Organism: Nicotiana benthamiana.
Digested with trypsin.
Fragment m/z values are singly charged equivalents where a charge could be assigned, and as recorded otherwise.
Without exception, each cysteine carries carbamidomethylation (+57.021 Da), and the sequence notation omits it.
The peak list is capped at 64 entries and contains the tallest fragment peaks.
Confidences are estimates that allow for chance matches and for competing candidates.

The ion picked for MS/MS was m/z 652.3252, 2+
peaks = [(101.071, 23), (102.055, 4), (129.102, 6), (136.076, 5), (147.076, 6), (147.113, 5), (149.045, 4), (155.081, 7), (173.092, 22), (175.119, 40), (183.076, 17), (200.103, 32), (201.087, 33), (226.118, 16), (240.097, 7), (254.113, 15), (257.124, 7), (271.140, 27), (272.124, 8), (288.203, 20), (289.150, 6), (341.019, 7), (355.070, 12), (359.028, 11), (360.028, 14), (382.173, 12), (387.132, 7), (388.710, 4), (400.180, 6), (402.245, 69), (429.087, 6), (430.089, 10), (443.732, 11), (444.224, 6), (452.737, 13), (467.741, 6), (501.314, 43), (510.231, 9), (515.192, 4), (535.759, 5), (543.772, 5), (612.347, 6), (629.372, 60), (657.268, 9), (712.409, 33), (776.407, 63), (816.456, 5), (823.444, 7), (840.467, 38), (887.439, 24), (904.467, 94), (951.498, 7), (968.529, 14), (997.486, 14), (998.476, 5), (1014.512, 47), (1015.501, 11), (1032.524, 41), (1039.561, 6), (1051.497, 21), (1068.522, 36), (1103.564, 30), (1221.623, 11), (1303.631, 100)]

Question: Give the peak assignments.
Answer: 175.12 = y1 +R, 288.20 = y2 +L, 402.25 = y3 +N, 501.31 = y4 +V, 629.37 = y5 +Q, 776.41 = y6 +M(ox), 388.71 = y6++, 904.47 = y7 +Q, 452.74 = y7++, 1032.52 = y8 +Q, 1103.56 = y9 +A, 201.09 = b2 +EA, 272.12 = b3 +A, 400.18 = b4 +Q, 612.35 = y5-NH3, 712.41 = y6-CH4SO, 840.47 = y7-CH4SO, 887.44 = y7-NH3, 444.22 = y7-NH3++, 968.53 = y8-CH4SO, 1015.50 = y8-NH3, 1039.56 = y9-CH4SO, 543.77 = y9-NH3++, 183.08 = b2-H2O, 254.11 = b3-H2O, 382.17 = b4-H2O, 510.23 = b5-H2O, 657.27 = b6-H2O, 102.06 = a1, 173.09 = a2, 200.10 = internal-AQ, 257.12 = internal-QQ, 271.14 = internal-AAQ, 101.07 = immonium Q

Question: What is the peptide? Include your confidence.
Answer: EAAQQM(ox)QVNLR (99%)